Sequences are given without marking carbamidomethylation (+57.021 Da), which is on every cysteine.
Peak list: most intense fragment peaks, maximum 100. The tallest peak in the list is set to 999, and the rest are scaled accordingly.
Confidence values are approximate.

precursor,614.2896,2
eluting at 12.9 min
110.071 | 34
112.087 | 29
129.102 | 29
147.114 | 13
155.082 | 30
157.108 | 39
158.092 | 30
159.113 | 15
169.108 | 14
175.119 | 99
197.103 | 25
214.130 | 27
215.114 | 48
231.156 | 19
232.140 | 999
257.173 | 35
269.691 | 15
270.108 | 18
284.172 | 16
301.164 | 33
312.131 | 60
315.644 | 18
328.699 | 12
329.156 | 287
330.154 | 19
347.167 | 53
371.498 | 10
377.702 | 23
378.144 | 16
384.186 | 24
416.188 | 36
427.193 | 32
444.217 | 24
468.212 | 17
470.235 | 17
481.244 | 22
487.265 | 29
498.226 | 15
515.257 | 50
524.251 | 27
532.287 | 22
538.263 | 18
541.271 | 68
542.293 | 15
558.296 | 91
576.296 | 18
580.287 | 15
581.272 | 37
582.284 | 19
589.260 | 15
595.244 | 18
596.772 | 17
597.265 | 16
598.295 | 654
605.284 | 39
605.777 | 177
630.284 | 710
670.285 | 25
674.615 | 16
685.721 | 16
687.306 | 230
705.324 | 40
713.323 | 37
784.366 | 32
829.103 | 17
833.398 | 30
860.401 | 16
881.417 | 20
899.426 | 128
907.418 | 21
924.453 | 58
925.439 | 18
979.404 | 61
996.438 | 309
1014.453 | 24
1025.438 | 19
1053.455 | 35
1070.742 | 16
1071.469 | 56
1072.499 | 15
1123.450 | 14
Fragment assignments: imm R-NH3 = 112.087, internal GP = 155.082, y1-H2O = 157.108, y1-NH3 = 158.092, y1 = 175.119, b2-NH3 = 197.103, b2 = 214.130, y2-NH3 = 215.114, y2 = 232.140, internal DGP = 270.108, a3 = 301.164, b3-NH3 = 312.131, b6^2 = 315.644, b3 = 329.156, y3 = 347.167, b4 = 416.188, y4-NH3 = 427.193, y4 = 444.217, a5 = 487.265, b5-NH3 = 498.226, b5 = 515.257, y5-NH3 = 524.251, y5 = 541.271, y6-H2O = 580.287, y6-NH3 = 581.272, y6 = 598.295, precursor-H2O^2 = 605.284, precursor-NH3^2 = 605.777, b6 = 630.284, b7-NH3 = 670.285, b7 = 687.306, y7 = 713.323, b8 = 784.366, b9 = 881.417, y9 = 899.426, b10-NH3 = 979.404, b10 = 996.438, y10 = 1014.453, b11 = 1053.455, y11 = 1071.469
Hits:
#1 RGDSVDGPPDGR (99%)
Mods: none | Formula: C48H78N18O20 | Calculated mass: 1226.5640 Da | Intensity explained: 84% | Order not fixed by the main ion series: none

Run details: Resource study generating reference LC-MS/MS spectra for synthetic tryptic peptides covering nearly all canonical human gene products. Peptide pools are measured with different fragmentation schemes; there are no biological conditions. Sample details: run type: standard. Fragmentation used: HCD. Source: synthetic peptides.